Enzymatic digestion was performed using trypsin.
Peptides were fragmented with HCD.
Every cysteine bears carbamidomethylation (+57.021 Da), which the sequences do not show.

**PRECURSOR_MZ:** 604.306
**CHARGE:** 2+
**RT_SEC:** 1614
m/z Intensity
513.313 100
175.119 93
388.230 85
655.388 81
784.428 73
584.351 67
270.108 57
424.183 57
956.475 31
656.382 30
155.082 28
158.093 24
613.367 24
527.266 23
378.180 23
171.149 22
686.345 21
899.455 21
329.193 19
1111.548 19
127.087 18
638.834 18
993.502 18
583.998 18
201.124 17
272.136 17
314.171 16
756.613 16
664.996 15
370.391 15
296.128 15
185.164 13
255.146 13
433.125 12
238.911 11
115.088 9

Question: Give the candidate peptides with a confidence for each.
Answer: PGPGDEAAPALGR
Confidence in the match: 99%

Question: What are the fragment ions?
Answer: 127.087 -> a2, 155.082 -> b2, 158.093 -> y1-NH3, 175.119 -> y1, 270.108 -> PGD internal, 424.183 -> b5, 513.313 -> y5, 527.266 -> y11²⁺, 584.351 -> y6, 655.388 -> y7, 784.428 -> y8, 899.455 -> y9, 956.475 -> y10

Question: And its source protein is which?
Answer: Wilms tumor protein 1-interacting protein (WTIP, A6NIX2), residues 39 to 51.